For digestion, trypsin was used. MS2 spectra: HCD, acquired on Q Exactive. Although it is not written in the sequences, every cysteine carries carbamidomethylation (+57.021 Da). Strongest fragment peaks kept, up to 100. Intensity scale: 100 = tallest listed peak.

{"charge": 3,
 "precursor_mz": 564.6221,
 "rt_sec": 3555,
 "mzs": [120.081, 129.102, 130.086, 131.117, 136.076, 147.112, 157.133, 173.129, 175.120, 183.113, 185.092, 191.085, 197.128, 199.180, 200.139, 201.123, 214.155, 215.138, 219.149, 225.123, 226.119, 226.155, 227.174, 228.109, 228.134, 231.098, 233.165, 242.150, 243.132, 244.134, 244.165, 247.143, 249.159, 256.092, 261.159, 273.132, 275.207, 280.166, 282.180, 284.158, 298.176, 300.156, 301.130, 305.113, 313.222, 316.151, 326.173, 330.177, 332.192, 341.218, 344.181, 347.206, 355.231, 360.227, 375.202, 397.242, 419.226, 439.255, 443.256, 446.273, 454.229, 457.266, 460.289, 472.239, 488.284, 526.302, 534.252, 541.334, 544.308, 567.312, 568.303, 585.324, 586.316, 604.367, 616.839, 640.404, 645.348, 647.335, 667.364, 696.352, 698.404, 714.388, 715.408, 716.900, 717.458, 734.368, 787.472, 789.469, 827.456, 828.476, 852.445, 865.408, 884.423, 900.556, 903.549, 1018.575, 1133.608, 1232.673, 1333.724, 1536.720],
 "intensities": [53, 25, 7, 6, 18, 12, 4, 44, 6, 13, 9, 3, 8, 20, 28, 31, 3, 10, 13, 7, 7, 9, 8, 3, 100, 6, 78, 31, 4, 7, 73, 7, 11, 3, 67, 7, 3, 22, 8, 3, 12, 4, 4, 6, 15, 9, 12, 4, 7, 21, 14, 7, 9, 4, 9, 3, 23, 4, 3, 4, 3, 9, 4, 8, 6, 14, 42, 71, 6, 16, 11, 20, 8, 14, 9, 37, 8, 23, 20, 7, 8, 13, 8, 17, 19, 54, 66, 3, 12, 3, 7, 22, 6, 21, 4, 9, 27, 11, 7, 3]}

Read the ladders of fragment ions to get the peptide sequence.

The precursor ion (m/z 564.6221, charge 3+) has a neutral mass of 1690.844 Da.

y ladder as read from the C-terminus, with water plus a proton (19.018) as the base:
y1 147.112: +128.094 = K
y2 261.159: +114.047 = N
y3 332.192: +71.033 = A
y4 419.226: +87.034 = S
y5 534.252: +115.026 = D
y6 647.335: +113.083 = L/I
y7 734.368: +87.033 = S
y8 865.408: +131.040 = M
Between the last y ion and the whole peptide (MH+): 826.44 = a gap of unknown composition

The b-ion series, read from the N-terminus, with a start of 1.007 (one proton):
b2 242.150: +241.143 = possibly L/I + Q (order not shown)
b3 355.231: +113.081 = L/I
b5 585.324: +230.093 = possibly E + T, or M + V (order not shown)
b6 698.404: +113.080 = L/I
b7 827.456: +129.052 = E

Reading, N- to C-terminus: (241.143 Da)L(230.093 Da)LEMSLDSANK (unresolved stretches are given as masses). L stands for leucine or isoleucine, which have the same mass.

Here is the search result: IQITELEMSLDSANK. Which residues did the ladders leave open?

IQ accounts for the 241.143 gap (calc. 241.143).
TE accounts for the 230.093 gap (calc. 230.090).
Its calculated mass is 1690.845 Da, and the precursor gives 1690.844.

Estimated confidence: 0.99
Assigned peaks: y1 at 147.112, y2 at 261.159, y3 at 332.192, y4 at 419.226, y5 at 534.252, y6 at 647.335, y7 at 734.368, y8 at 865.408, b2 at 242.150, b3 at 355.231, b5 at 585.324, b6 at 698.404, b7 at 827.456, y1-18 at 129.102, y1-17 at 130.086, b2-17 at 225.123, b4-17 at 439.255, b5-18 at 567.312, b5-17 at 568.303, a2 at 214.155, SLD internal at 316.151, ITE-18 internal at 326.173, ITE internal at 344.181, ITEL internal at 457.266, QITE internal at 472.239